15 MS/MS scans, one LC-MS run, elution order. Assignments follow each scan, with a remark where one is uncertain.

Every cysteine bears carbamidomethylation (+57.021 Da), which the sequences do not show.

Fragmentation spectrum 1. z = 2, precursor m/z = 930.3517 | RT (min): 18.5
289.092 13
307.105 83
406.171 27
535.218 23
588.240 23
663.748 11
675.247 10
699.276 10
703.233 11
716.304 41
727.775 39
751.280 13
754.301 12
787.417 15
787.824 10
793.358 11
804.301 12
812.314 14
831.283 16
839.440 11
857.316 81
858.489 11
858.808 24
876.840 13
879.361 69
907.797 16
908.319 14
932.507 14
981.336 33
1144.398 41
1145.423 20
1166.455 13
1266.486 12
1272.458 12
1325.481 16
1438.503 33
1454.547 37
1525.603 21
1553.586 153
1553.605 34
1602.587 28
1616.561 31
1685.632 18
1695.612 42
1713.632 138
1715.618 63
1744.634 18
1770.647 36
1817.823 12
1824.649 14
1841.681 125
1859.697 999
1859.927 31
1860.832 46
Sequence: CKSPDQYGDNCEVCGA (0.99)
Explained intensity: 74% | Protein: Methionine--tRNA ligase (metG, Q8X7E7) | Protein's organism: Escherichia coli | Measured neutral mass: 1858.689 Da | Order taken from the database: C1-D5, G8-C11
Fragment ions: 1859.697 prec, 1553.586 y14-18, 1713.632 b14, 307.105 y3, 857.316 b14^2, 879.361 b7, 1695.612 b14-18, 716.304 b6, 1144.398 y10, 727.775 b12^2, 1454.547 b12, 1770.647 b15, 1553.605 b13, 981.336 y9, 406.171 y4, 535.218 y5, 588.240 b5, 1525.603 a13, 1685.632 a14, 1325.481 b11, 876.840 b15-18^2, 1272.458 y11, 699.276 b6-17

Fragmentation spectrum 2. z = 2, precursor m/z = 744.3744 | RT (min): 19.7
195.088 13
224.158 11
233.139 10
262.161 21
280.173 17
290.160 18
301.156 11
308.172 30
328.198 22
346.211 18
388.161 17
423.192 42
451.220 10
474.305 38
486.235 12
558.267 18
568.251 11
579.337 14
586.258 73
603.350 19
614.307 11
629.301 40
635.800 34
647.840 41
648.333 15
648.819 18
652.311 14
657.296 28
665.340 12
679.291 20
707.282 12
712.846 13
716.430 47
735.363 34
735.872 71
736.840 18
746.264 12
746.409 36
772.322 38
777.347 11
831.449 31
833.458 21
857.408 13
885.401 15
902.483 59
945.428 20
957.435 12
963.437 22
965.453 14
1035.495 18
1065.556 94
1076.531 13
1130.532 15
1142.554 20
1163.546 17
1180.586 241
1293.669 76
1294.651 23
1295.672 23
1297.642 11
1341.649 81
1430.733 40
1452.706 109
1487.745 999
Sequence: GHIDYADLEKQAK (0.99)
Explained intensity: 78% | Protein: Serine hydroxymethyltransferase (glyA, Q8XA55) | Protein's organism: Escherichia coli | Measured neutral mass: 1486.734 Da | Order taken from the database: none
Fragment ions: 1487.745 prec, 1180.586 y10, 1065.556 y9, 1341.649 b12, 1293.669 y11, 586.258 b5, 735.872 prec-17^2, 902.483 y8, 716.430 y6, 423.192 b4, 629.301 a6, 1430.733 y12, 474.305 y4, 772.322 b7, 635.800 b11^2, 735.363 prec-18^2, 831.449 y7, 308.172 b3, 657.296 b6, 328.198 y3-18, 1142.554 b10, 603.350 y5, 346.211 y3, 558.267 a5, 290.160 b3-18, 280.173 a3, 1163.546 y10-17, 885.401 b8, 195.088 b2, 568.251 b5-18

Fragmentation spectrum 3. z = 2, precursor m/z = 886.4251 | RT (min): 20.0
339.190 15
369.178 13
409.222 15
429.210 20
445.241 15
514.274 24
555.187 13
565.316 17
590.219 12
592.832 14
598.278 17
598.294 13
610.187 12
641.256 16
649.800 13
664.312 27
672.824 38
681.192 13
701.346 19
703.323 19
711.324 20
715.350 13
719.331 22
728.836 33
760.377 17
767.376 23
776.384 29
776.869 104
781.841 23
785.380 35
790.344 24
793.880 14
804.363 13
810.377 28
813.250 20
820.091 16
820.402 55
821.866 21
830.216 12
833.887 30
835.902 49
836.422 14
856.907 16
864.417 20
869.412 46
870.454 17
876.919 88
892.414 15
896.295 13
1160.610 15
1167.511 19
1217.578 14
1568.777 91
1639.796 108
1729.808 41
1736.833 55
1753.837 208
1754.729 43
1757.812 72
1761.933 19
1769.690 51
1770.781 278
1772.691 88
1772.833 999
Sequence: QNLAQQERTEEQLAN (0.55)
Measured neutral mass: 1770.836 Da
Fragment ions: 1639.796 b14, 1568.777 b13, 820.402 b14^2, 776.384 b13-17^2, 664.312 b11^2, 719.331 b12-18^2, 703.323 y6, 445.241 y4, 409.222 b4-18, 1217.578 y10, 804.363 y7

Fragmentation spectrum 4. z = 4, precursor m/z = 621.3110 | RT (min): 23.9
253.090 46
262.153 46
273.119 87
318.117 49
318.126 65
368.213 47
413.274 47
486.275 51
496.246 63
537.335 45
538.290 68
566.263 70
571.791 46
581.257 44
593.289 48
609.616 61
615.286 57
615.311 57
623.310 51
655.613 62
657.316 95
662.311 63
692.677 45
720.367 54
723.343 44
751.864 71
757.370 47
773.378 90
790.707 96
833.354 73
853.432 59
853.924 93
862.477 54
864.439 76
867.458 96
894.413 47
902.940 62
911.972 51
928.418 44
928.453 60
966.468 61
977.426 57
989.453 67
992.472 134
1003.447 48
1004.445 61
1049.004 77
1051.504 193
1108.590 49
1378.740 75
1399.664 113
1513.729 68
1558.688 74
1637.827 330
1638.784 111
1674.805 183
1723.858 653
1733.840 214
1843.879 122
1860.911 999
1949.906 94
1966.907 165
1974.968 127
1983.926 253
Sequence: ISGAGIQESHVHDVTITKESPNY (0.55)
Measured neutral mass: 2481.215 Da
Fragment ions: 1983.926 y17, 1966.907 y17-17, 992.472 y17^2, 657.316 b13-18^2, 1049.004 y18^2, 864.439 b17-18^2, 751.864 y13^2, 1513.729 b15-18, 928.453 y16^2, 757.370 b15-18^2

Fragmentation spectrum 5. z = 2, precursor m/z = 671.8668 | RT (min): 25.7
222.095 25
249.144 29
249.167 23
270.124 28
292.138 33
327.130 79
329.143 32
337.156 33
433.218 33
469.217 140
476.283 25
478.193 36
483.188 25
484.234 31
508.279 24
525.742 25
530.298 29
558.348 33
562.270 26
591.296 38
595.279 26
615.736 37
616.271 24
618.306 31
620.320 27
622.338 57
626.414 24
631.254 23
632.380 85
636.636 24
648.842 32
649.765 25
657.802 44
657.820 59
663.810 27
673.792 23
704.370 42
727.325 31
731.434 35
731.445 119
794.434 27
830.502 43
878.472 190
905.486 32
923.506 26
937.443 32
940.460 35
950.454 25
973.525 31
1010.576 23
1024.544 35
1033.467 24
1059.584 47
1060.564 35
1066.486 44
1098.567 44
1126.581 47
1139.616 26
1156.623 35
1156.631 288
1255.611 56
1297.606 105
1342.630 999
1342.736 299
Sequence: VSPNDVVSIREK (0.99)
Explained intensity: 25% | Protein: Small ribosomal subunit protein uS4 (rpsD, P0A7W0) | Protein's organism: Escherichia coli | Measured neutral mass: 1341.719 Da | Order taken from the database: N4-D5, S8-K12
Fragment ions: 1342.736 prec, 1156.631 y10, 731.445 y6, 632.380 y5, 622.338 y11^2, 1059.584 y9, 830.502 y7, 530.298 y9^2, 595.279 b6-17, 1139.616 y10-17

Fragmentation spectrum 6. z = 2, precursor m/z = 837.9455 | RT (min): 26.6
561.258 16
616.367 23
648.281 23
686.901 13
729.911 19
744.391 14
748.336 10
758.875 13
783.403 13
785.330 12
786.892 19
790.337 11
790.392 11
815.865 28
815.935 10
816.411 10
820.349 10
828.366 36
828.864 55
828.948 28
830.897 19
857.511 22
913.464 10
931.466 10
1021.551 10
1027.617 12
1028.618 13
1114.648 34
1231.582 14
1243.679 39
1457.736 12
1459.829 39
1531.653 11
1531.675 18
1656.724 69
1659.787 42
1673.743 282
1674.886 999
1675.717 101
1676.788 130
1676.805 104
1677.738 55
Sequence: TDSKESGIIQGDLIAK (0.90)
Explained intensity: 53% | Protein: D-galactose/methyl-galactoside binding periplasmic protein MglB (mglB, P0AEE5) | Protein's organism: Escherichia coli | Measured neutral mass: 1673.876 Da | Order taken from the database: T1-D2, S3-K4, G7-I8, G11-D12, A15-K16
Fragment ions: 1674.886 prec, 1243.679 y12, 1114.648 y11, 828.948 prec-18^2, 648.281 b6, 616.367 y6, 857.511 y8, 729.911 y14^2, 561.258 b5, 1231.582 b12, 1028.618 y10 13C, 1027.617 y10, 1457.736 b14, 913.464 b9-18, 931.466 b9

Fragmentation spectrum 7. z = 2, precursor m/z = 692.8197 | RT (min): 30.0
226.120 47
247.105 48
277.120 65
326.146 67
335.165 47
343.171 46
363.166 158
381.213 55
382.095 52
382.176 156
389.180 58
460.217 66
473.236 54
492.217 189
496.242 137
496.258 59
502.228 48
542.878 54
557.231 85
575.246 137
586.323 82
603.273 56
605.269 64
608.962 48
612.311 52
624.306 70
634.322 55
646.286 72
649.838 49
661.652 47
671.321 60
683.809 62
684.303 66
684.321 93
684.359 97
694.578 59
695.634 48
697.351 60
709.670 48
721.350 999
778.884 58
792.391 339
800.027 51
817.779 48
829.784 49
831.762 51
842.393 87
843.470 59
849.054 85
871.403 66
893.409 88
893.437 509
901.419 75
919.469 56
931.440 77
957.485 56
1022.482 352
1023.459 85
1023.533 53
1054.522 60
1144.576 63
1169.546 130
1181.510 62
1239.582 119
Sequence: [Carbamyl]-TAFETAPQYEGK (0.85)
Explained intensity: 54% | Protein: Ketol-acid reductoisomerase (NADP(+)) (ilvC, P58256) | Protein's organism: Escherichia coli | Measured neutral mass: 1383.625 Da | Order taken from the database: T1-A2, Y9-E10, G11-K12
Fragment ions: 721.350 y6, 893.437 y8, 1022.482 y9, 792.391 y7, 492.217 b4, 363.166 b3, 496.242 y4, 575.246 b5-18, 1169.546 y10, 646.286 b6-18, 624.306 y5, 684.303 prec-17^2, 871.403 b8-18, 460.217 int(APQY), 277.120 int(FE), 1181.510 b10, 389.180 int(PQY), 226.120 int(PQ)

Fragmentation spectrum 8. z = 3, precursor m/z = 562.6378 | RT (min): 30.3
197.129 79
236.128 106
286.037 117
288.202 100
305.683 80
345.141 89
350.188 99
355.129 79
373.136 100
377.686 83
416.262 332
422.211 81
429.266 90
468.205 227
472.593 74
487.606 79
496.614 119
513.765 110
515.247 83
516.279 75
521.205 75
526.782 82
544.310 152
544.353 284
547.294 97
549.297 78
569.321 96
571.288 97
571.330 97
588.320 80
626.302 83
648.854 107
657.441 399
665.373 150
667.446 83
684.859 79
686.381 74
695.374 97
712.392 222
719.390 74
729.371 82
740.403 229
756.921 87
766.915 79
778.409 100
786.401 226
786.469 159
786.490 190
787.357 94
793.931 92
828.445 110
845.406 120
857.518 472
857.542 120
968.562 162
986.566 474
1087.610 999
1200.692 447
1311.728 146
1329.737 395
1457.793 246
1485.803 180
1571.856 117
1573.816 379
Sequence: LGGEELTEAEIKGALR (0.99)
Explained intensity: 50% | Protein: Elongation factor G (fusA, P0A6N0) | Protein's organism: Escherichia coli | Measured neutral mass: 1684.892 Da | Order taken from the database: L1-E4, G13-A14, L15-R16
Fragment ions: 1087.610 y10, 986.566 y9, 857.518 y8, 1200.692 y11, 657.441 y6, 1329.737 y12, 416.262 y4, 544.353 y5, 468.205 b5-18, 786.490 y7, 968.562 y9-18, 544.310 y10^2, 665.373 y12^2, 1311.728 y12-18, 288.202 y2, 373.136 int(GGEE), 778.409 y15-17^2, 429.266 y8^2

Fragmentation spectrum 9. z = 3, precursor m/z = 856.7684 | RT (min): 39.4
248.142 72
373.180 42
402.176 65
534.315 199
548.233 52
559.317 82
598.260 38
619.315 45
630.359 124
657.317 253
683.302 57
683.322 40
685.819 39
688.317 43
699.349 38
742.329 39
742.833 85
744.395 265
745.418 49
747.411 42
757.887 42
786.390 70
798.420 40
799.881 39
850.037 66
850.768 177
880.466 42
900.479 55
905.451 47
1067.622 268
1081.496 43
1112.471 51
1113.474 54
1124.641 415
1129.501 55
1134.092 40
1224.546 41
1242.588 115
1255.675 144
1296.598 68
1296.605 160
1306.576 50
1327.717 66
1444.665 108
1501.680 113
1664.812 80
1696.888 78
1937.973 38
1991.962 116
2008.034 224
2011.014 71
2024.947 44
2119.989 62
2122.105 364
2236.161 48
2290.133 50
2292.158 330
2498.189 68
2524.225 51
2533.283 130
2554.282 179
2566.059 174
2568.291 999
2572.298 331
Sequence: QFGNPAERNDIAMGPLINAAALER (0.90)
Explained intensity: 60% | Protein: Lactaldehyde dehydrogenase (aldA, P25553) | Protein's organism: Escherichia coli | Measured neutral mass: 2567.283 Da | Order taken from the database: Q1-G3, P5-D10, A20-R24
Fragment ions: 2568.291 prec, 1124.641 y11, 2122.105 y20, 1067.622 y10, 744.395 y7, 657.317 b12^2, 2008.034 y19-17, 534.315 y10^2, 850.768 prec-18^3, 1255.675 y12, 630.359 y6, 1991.962 b19-18, 1242.588 b11, 1501.680 b14, 1444.665 b13, 742.833 b14-17^2, 559.317 y5, 248.142 a2, 1296.598 b12-17, 1129.501 b10, 1113.474 b10-17 13C, 1112.471 b10-17, 2236.161 y21, 799.881 b15^2, 598.260 b6-17

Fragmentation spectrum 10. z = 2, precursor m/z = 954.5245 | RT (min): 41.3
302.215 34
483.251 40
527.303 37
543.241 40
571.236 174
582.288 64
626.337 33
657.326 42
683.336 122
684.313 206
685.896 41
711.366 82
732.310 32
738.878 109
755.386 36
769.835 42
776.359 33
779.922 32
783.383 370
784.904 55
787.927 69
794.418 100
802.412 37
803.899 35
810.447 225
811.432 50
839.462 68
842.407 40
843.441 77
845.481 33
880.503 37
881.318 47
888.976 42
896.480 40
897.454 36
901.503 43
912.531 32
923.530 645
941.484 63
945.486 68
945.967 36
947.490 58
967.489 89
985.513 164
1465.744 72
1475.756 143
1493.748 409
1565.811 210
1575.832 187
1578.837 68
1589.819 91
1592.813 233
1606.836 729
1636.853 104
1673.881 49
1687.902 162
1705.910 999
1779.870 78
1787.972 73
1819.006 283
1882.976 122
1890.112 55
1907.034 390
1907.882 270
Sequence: EGTRPAVVIPTNEELVIA (0.90)
Explained intensity: 53% | Protein: Acetate kinase (ackA, P0A6A5) | Protein's organism: Escherichia coli | Measured neutral mass: 1907.034 Da | Order taken from the database: E1-V7, P10-E14
Fragment ions: 1705.910 b16, 1606.836 b15, 923.530 b9, 1493.748 b14, 1819.006 b17, 810.447 b8, 684.313 int(PTNEEL), 571.236 int(PTNEE), 985.513 y9, 1687.902 b16-18, 1475.756 b14-18, 738.878 b14-17^2, 1589.819 b15-17, 711.366 b7, 1578.837 a15, 901.503 b17-17^2

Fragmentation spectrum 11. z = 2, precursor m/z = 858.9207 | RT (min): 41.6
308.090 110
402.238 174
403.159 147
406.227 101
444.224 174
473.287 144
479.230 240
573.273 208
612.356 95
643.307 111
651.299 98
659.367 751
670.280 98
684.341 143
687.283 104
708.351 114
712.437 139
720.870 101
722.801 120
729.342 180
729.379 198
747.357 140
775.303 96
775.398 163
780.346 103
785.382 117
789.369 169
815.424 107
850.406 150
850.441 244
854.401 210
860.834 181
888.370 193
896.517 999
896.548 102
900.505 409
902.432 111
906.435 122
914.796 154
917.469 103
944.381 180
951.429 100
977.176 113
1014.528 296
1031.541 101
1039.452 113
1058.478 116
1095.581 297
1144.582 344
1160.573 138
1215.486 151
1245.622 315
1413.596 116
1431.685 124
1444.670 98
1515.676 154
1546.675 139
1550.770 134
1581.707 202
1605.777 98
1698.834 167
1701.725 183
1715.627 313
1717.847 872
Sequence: VADWTDEQIWALNR (0.99)
Explained intensity: 24% | Protein: Pyruvate dehydrogenase E1 component (aceE, P0AFG9) | Protein's organism: Escherichia coli | Measured neutral mass: 1715.827 Da | Order taken from the database: V1-D3, D6-E7, Q8-I9, L12-R14
Fragment ions: 659.367 y5, 900.505 y7, 1144.582 y9, 1245.622 y10, 573.273 b5, 402.238 y3, 850.406 prec-17^2, 403.159 int(DWT), 473.287 y4, 1431.685 y11, 1058.478 b9, 670.280 b6-18

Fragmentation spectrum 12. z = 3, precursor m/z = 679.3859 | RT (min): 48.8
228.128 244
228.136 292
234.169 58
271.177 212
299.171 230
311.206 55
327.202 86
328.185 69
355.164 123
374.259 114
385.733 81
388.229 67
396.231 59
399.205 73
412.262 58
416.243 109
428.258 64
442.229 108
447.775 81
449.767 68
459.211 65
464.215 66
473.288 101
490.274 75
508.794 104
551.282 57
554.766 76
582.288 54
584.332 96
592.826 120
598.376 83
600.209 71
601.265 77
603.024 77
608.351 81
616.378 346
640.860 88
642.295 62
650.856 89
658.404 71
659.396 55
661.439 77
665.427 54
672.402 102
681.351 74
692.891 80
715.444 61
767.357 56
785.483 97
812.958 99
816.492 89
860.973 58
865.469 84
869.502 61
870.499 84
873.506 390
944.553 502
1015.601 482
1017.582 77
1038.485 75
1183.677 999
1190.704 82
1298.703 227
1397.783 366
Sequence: [Carbamyl]-ALAINLVDPAAAGTVIEKAR (0.85)
Explained intensity: 60% | Protein: D-galactose/methyl-galactoside binding periplasmic protein MglB (mglB, P0AEE5) | Protein's organism: Escherichia coli | Measured neutral mass: 2035.136 Da | Order taken from the database: A1-L2, N5-L6, P9-A10, I16-R20
Fragment ions: 1183.677 y12, 944.553 y9, 1015.601 y10, 873.506 y8, 1397.783 y14, 616.378 y5, 228.136 b2, 299.171 b3, 1298.703 y13, 271.177 a3, 355.164 int(DPAA), 442.229 int(NLVD), 812.958 y16^2, 816.492 y7, 640.860 y13-18^2, 327.202 int(NLV), 598.376 y5-18, 328.185 int(LVD), 428.258 y8-18^2, 715.444 y6, 869.502 y17^2, 412.262 b4, 860.973 y17-17^2

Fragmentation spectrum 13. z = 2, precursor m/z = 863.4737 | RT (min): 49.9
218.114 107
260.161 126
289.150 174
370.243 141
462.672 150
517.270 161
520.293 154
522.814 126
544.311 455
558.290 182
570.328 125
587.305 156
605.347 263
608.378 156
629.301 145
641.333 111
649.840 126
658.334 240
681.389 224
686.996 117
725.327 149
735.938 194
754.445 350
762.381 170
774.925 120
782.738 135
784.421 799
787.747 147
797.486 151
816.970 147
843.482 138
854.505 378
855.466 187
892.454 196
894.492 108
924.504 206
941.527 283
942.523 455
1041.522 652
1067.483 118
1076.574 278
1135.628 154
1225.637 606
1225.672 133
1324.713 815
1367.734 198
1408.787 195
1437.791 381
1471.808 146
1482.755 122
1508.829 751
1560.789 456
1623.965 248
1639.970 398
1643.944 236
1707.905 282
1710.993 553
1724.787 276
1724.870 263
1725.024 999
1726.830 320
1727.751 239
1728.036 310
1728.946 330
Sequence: VIAPYPLSTPVADIAAQ (0.90)
Explained intensity: 28% | Protein: Histidinol-phosphate aminotransferase (hisC, Q9S5G6) | Protein's organism: Escherichia coli | Measured neutral mass: 1724.933 Da | Order taken from the database: V1-Y5, P6-L7, S8-T9, P10-A12, A16-Q17
Fragment ions: 1324.713 b13, 784.421 y8, 1508.829 b15, 544.311 b5, 942.523 b9, 1437.791 b14, 754.445 b7, 924.504 b9-18, 558.290 int(PYPLS), 289.150 y3, 517.270 y5, 218.114 y2

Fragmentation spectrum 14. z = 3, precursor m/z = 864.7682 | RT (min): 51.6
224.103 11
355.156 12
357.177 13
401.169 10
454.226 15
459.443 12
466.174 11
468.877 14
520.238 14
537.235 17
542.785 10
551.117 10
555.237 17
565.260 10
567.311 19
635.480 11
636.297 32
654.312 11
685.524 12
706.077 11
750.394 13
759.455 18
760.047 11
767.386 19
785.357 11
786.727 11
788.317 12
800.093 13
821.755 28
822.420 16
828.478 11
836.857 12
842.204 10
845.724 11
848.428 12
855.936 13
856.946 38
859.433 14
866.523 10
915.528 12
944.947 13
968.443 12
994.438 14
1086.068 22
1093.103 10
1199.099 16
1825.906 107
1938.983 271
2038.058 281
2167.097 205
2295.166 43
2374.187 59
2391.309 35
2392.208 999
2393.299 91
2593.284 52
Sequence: EAPQEVIDELETTFRFNDAVIR (0.90)
Explained intensity: 78% | Protein: Small ribosomal subunit protein bS6 (rpsF, P0A4D1) | Protein's organism: Escherichia coli | Measured neutral mass: 2591.283 Da | Order taken from the database: E9-R22
Fragment ions: 2392.208 y20, 2038.058 y17, 1938.983 y16, 2167.097 y18, 1825.906 y15, 2374.187 y20-18, 2295.166 y19, 636.297 b6-18, 821.755 y21^3, 767.386 b7, 567.311 int(PQEVI), 537.235 b5-18, 555.237 b5, 454.226 int(PQEV), 994.438 b9-17, 944.947 b16-17^2, 855.936 y14^2, 357.177 int(QEV), 654.312 b6

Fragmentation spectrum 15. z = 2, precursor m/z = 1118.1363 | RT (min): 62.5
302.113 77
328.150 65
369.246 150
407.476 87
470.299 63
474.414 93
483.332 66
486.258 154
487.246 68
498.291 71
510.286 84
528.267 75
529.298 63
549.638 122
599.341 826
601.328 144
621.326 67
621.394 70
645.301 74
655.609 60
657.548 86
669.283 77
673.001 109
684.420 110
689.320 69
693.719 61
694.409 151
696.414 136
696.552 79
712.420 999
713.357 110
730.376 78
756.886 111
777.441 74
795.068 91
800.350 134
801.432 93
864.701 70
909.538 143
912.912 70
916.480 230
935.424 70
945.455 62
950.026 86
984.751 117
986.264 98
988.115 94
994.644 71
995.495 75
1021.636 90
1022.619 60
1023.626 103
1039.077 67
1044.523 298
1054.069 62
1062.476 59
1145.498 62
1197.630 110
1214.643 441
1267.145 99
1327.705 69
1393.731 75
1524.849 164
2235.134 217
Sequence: ITEALAIPVIGIGAGNVTDGQIL (0.90)
Explained intensity: 41% | Protein: 3-methyl-2-oxobutanoate hydroxymethyltransferase (panB, Q8X929) | Protein's organism: Escherichia coli | Measured neutral mass: 2234.258 Da | Order taken from the database: I1-A6, P8-V9, G11-I12, G13-A14, G15-L23
Fragment ions: 712.420 b7, 599.341 b6, 1214.643 y13, 1044.523 y11, 916.480 y9, 694.409 b7-18, 1197.630 y13-17, 1021.636 b10, 510.286 b5-18, 528.267 y5-17, 1327.705 y14

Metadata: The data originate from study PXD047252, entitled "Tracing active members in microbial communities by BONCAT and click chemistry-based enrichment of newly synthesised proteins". Species in the dataset: Saccharomyces cerevisiae and Escherichia coli str. K-12 substr. W3110. The study develops a workflow to enrich newly synthesised proteins labelled by BONCAT (azidohomoalanine) using click chemistry and streptavidin affinity capture for metaproteomics. It was tested on a mixture of AHA-labelled E. coli shifted from glucose to lactose and unlabelled yeast. It was then applied to a laboratory biogas reactor community shifted from glucose to ethanol. Sample conditions: extract: newly synthesised protein eluate (amino acid-blocked streptavidin beads). The enzyme used for digestion was trypsin. Spectra were acquired on Bruker Daltonics timsTOF series.